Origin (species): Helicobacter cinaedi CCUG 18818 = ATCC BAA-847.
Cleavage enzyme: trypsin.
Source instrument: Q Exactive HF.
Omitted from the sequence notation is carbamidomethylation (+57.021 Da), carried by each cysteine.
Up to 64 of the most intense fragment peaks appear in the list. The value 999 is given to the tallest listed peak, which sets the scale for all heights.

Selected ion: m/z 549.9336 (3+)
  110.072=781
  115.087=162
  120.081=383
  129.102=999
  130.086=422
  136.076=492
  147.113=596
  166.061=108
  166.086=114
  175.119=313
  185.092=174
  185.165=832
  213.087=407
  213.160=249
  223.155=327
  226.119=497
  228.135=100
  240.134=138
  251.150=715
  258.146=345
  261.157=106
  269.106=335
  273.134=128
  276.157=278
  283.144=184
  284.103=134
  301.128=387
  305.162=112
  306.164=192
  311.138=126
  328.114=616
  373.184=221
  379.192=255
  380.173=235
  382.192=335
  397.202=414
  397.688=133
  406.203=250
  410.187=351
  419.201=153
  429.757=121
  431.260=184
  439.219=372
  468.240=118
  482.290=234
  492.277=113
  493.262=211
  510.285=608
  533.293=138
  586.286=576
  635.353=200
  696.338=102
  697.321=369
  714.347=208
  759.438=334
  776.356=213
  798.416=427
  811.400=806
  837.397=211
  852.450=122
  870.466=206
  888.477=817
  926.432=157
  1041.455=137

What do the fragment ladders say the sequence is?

The precursor is at m/z 549.9336, its charge is 3+, and its neutral mass is 1646.779 Da.

Reading from the C-terminal end, the y series starts at water plus a proton (19.018):
y1 147.113: +128.095 = K
y2 276.157: +129.044 = E
y3 439.219: +163.062 = Y
y4 586.286: +147.067 = F
y5 714.347: +128.061 = Q
y6 811.400: +97.053 = P
y7 926.432: +115.032 = D
y8 1041.455: +115.023 = D
Last y ion to MH+: 606.33 = an unassigned stretch

The b ions, taken from the N-terminus, build up from a proton (1.007):
b 397.202: +396.195 = an unassigned stretch
b 510.285: +113.083 = L/I
b 837.397: +327.112 = an unassigned stretch

The complement of y 1041.455 lies 97.05 from b 510.285: P

Putting the steps together: [396.195 Da]LPDDPQFYEK. This is not a full sequence. Mass does not tell L from I, so L stands for either.

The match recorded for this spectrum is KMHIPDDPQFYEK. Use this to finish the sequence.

Gap 396.195 -> KMH (396.194)
Peptide mass: 1646.776 Da (calculated).

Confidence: 0.99
Annotation:
110.072 → imm. H
120.081 → imm. F
129.102 → y1-H2O
130.086 → y1-NH3
136.076 → imm. Y
147.113 → y1
185.092 → int. PD-CO
213.087 → int. PD
223.155 → int. HI-CO
226.119 → int. PQ
251.150 → int. HI
258.146 → y2-H2O
269.106 → int. MH
276.157 → y2
283.144 → int. FY-CO
311.138 → int. FY
328.114 → int. PDD
379.192 → b3-H2O
380.173 → b3-NH3
382.192 → int. MHI
397.202 → b3
397.688 → y6-NH3++
406.203 → y6++
419.201 → b7++
439.219 → y3
482.290 → a4
492.277 → b4-H2O
493.262 → b4-NH3
510.285 → b4
586.286 → y4
696.338 → y5-H2O
697.321 → y5-NH3
714.347 → y5
811.400 → y6
837.397 → b7
926.432 → y7
1041.455 → y8